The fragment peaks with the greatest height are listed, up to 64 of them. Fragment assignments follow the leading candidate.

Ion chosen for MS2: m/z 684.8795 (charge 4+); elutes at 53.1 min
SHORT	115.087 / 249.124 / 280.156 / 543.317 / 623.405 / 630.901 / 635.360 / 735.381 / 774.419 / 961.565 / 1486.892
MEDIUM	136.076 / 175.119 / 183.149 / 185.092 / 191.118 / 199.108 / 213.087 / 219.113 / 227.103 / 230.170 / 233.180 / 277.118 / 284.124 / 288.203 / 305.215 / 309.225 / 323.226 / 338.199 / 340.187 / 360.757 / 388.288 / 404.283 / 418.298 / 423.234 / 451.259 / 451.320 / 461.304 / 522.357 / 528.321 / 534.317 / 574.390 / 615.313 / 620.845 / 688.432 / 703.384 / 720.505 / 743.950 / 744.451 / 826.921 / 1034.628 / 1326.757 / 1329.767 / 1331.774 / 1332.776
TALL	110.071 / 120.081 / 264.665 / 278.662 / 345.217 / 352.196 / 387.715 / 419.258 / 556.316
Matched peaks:
110.071: H immonium
120.081: F immonium
191.118: FA-CO internal
199.108: EP-CO internal
219.113: FA internal
227.103: EP internal
249.124: FE-CO internal
277.118: FE internal
278.662: b3++
305.215: tag ion
340.187: PEL internal
352.196: b4++
360.757: y3++
387.715: b5++
419.258: b2
423.234: b6++
451.320: y1
528.321: a3
556.316: b3
630.901: y8++
703.384: b4
720.505: y3
743.950: y10++
744.451: y10++ 13C
774.419: b5
1034.628: y6
1486.892: y10
Sequence: (tmtpro)-GGHFAAFEEPELLAQDIRK(tmtpro) (confident)
PTMs: a TMTpro tag on the N-terminus and a TMTpro tag on K19
Calculated monoisotopic mass: 2735.4892 Da
Precursor error: -0.1 ppm
Cleavages seen: 10 of 18
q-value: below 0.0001
Source protein: Epoxide hydrolase 1 (EPHX1, P07099)
Precursor neutral mass: 2735.489 Da
Order taken from the database: G1-G2, F7-E9, P10-E11, A14-D16, I17-R18

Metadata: The sample was obtained from Homo sapiens. Recorded for this sample: strain: LNCaP; material: nuclear lysate. Enzyme: trypsin. Note that the data were acquired on Orbitrap Exploris 480 with HCD fragmentation.